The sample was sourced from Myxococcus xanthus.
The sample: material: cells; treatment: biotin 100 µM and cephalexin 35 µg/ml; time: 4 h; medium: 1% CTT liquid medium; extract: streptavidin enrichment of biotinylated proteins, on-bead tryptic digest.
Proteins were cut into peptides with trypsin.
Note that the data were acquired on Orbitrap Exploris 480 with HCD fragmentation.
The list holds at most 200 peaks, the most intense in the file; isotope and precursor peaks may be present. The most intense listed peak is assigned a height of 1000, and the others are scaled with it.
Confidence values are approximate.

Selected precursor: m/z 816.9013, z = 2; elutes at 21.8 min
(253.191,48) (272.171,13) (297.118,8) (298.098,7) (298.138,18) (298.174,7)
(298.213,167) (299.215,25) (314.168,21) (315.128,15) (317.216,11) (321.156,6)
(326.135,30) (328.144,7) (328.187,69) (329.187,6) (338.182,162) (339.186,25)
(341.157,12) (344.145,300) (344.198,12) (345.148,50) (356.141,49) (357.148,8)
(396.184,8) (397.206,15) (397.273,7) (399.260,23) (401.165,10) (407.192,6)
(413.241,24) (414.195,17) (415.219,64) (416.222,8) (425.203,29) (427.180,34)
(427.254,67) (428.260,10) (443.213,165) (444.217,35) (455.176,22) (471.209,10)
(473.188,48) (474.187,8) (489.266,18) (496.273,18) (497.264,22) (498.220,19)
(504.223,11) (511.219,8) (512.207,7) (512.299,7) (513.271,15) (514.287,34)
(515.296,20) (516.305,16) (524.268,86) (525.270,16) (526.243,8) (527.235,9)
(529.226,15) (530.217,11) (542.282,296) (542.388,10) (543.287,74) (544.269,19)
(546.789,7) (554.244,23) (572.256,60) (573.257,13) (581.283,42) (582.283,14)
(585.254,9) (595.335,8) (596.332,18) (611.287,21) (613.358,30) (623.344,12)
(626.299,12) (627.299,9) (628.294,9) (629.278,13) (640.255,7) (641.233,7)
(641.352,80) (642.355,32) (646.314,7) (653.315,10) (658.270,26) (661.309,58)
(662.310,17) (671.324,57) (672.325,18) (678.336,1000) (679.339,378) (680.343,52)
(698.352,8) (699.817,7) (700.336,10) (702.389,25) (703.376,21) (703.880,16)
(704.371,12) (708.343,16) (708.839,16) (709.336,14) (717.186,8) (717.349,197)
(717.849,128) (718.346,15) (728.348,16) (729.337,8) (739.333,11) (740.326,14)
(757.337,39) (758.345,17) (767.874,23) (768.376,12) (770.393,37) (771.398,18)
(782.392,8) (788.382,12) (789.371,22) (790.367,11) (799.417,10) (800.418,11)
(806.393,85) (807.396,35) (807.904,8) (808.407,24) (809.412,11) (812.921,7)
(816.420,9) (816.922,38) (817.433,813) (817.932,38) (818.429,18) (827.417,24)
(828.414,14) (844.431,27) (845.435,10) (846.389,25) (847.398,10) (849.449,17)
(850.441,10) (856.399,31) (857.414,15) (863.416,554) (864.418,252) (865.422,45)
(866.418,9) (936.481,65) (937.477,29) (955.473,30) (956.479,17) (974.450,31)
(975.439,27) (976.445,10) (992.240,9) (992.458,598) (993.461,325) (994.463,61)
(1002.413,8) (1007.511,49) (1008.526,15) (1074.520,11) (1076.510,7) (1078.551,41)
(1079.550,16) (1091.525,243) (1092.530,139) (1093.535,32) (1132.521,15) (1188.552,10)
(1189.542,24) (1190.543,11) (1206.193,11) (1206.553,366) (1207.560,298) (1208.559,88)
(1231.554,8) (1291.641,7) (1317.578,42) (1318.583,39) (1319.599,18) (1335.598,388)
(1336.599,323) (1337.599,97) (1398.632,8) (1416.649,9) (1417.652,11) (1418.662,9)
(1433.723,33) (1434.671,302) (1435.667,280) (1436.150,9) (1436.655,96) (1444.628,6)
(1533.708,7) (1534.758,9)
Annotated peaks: 678.336: y5, 992.458: y8, 863.416: y7, 1335.598: y11, 679.339: y5 iso1, 1206.553: y10, 993.461: y8 iso1, 1336.599: y11 iso1, 1434.671: y12, 344.145: internal-VED, 1207.560: y10 iso1, 542.282: b5, 1435.667: y12 iso1, 864.418: y7 iso1, 1091.525: y9, 298.213: b3, 443.213: internal-VVED, 338.182: y2, 1092.530: y9 iso1, 1337.599: y11 iso2, 1208.559: y10 iso2, 806.393: y6, 641.352: b6, 543.287: b5 iso1, 328.187: internal-VVE, 427.254: b4, 994.463: y8 iso2, 661.309: y5-NH3, 680.343: y5 iso2, 345.148: internal-VED iso1, 473.188: internal-EDVE, 865.422: y7 iso2, 1317.578: y11-H2O, 581.283: y4, 1318.583: y11-H2O iso1, 770.393: b7, 444.217: internal-VVED iso1, 807.396: y6 iso1, 514.287: a5, 1093.535: y9 iso2, 642.355: b6 iso1, 974.450: y8-H2O, 955.473: b9, 613.358: a6, 326.135: internal-VED-H2O, 975.439: y8-NH3, 846.389: y7-NH3, 339.186: y2 iso1, 299.215: b3 iso1, 827.417: b8, 399.260: a4, 789.371: y6-NH3, 771.398: b7 iso1, 662.310: y5-NH3 iso1, 956.479: b9 iso1, 414.195: internal-VEGQ, 315.128: internal-EGQ, 582.283: y4 iso1, 828.414: b8 iso1, 623.344: b6-H2O, 790.367: y6-NH3 iso1, 504.223: internal-PGWY, 1417.652: y12-H2O iso1, 799.417: a8, 976.445: y8-NH3 iso1, 428.260: b4 iso1, 401.165: internal-DVEG, 1188.552: y10-H2O, 847.398: y7-NH3 iso1, 866.418: y7 iso3, 1416.649: y12-H2O, 1418.662: y12-H2O iso2, 297.118: internal-EGQ-H2O, 474.187: internal-EDVE iso1, 329.187: internal-VVE iso1, 321.156: y2-NH3
Peptide candidates:
#1 VVVEDVEGQPGWYR, confident
PTMs: none
Chemical formula: C74H109N19O23
Precursor mass error: -3.9 ppm
Share of listed intensity explained: 71%
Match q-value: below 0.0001
Protein match: Type VI secretion protein (BHS09_23820, A0AAE6G2R0)
Location: 454-467
Precursor neutral mass: 1631.788 Da
Likely also present: VTPEEAASFNVGDAVK (2+), giving 298.174: b3, 317.216: y3, 489.266: y5, 627.299: b6, 849.449: y8, 936.481: y9, 1007.511: y10, 1078.551: y11